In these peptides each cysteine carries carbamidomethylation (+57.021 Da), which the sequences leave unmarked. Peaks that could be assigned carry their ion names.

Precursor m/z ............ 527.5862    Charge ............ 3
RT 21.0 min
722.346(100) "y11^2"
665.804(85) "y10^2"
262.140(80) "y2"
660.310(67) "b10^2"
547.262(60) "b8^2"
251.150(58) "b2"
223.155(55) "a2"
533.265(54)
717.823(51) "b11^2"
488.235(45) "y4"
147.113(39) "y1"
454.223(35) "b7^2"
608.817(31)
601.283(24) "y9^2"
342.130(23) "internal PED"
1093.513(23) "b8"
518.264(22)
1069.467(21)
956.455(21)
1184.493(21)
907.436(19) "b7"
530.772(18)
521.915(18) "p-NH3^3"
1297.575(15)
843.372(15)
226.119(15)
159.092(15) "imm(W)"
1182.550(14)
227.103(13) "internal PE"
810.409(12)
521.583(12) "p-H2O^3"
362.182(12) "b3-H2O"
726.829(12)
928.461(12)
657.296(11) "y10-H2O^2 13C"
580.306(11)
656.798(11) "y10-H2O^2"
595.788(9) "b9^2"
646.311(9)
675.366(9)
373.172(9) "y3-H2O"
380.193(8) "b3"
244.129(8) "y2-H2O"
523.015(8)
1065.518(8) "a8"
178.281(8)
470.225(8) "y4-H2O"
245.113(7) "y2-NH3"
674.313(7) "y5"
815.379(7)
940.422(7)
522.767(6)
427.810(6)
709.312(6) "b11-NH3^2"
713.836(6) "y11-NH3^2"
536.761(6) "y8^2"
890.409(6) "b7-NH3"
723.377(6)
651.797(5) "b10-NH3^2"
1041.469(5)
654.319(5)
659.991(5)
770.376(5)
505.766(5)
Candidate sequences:
1) HLEERQNWPEDK: 99%
Modified residues: none; Molecular formula: C68H101N21O23; Error: -0.7 ppm; Source protein: DNA polymerase kappa (POLK, Q9UBT6)

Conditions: The study covers Homo sapiens and Mus musculus. The sample: genotype: JMJD5 catalytically dead mutant. The digesting enzyme was trypsin. Instrument: Orbitrap Fusion Lumos; fragmentation: HCD.